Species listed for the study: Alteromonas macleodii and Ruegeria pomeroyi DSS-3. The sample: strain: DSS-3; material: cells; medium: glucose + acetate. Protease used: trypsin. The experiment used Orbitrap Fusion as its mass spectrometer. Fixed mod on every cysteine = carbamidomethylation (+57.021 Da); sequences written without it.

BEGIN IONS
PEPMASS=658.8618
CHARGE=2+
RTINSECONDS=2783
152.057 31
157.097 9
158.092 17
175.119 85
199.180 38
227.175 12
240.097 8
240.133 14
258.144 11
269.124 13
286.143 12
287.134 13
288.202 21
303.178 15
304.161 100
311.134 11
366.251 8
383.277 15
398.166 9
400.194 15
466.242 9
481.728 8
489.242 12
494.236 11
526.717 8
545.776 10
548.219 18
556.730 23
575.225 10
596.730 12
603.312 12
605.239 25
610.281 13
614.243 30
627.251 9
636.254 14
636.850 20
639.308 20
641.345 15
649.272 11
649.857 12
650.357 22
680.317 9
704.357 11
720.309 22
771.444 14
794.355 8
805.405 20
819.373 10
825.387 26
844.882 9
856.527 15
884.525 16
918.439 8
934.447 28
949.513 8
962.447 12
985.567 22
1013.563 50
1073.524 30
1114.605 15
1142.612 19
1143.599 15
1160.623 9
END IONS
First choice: LIRETTGLEER (prob. 99%)
PTMs: none
Calculated monoisotopic mass: 1315.7096 Da
Error: -0.4 ppm
Bonds covered: 9 of 10
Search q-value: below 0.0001
Protein match: Co-chaperone DjlA N-terminal domain-containing protein (SPO1310, Q5LTV2)
Location: 86-96
Taxon: Ruegeria pomeroyi
Fragment ions:
158.092 → y1-17
175.119 → y1
199.180 → a2
227.175 → b2
287.134 → y2-17
304.161 → y2
366.251 → b3-17
383.277 → b3
545.776 → y9^2
603.312 → y5
649.857 → p-18^2
704.357 → y6
771.444 → b7
805.405 → y7
856.527 → a8
884.525 → b8
934.447 → y8
985.567 → a9
1013.563 → b9
1073.524 → y9-17
1114.605 → a10
1142.612 → b10
Looks chimeric with: VGEAHWGGYSQK, 2+, precursor 659.81. Ions: b2 157.097, b5 494.236, y6 639.308, b6 680.317, b8 794.355, y7 825.387, y8 962.447